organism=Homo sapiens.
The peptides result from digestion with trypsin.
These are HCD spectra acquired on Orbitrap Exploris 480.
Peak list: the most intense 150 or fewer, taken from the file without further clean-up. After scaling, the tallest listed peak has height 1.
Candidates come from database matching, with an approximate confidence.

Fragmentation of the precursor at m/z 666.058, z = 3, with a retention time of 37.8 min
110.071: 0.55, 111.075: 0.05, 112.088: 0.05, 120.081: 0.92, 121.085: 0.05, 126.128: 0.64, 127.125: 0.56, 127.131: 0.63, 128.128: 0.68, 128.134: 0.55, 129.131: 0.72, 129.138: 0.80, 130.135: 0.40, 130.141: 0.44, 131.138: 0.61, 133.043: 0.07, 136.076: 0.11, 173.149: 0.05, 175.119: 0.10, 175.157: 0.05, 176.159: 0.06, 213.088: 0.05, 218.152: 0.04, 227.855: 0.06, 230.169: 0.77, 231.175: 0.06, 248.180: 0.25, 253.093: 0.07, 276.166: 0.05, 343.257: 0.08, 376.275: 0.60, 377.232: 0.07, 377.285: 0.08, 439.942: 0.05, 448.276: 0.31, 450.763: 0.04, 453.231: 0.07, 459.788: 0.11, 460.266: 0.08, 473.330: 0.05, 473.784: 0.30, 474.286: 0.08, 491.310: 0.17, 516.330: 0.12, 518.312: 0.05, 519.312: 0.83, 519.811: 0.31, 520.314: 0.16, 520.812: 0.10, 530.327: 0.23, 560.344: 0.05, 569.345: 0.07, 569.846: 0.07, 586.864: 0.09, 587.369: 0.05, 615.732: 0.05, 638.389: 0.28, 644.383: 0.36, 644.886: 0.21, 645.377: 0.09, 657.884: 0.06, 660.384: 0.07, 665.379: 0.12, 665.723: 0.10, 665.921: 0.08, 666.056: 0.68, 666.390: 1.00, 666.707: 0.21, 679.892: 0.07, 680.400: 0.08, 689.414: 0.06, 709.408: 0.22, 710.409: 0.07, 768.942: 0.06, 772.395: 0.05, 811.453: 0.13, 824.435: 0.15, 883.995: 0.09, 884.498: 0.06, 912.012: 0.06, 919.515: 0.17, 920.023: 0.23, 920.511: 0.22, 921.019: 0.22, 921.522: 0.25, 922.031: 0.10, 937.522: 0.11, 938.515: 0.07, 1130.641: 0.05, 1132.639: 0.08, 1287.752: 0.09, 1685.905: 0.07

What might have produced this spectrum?
(tmt)-TEK(tmt)EILDAFDK(tmt) (99%)

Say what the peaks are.
120.081 F immonium; 121.085 F immonium iso1; 126.128 reporter; 127.125 reporter; 127.131 reporter; 128.128 reporter; 128.134 reporter; 129.131 reporter; 129.138 reporter; 130.135 reporter; 130.141 reporter; 131.138 reporter; 230.169 whole tag; 231.175 whole tag iso1; 376.275 y1+; 460.266 b2+; 473.784 b4++; 474.286 b4++ iso1; 491.310 y2+; 530.327 b5++; 586.864 b6++; 587.369 b6++ iso1; 644.383 b7++; 644.886 b7++ iso1; 660.384 precursor-NH3+++; 666.056 precursor+++; 666.390 precursor+++ iso1; 679.892 b8++; 709.408 y4+; 710.409 y4+ iso1; 768.942 y9++; 824.435 y5+; 919.515 y6-H2O+; 937.522 y6+; 1287.752 b7+

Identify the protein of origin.
Prosaposin (PSAP, P07602), residues 334 to 344.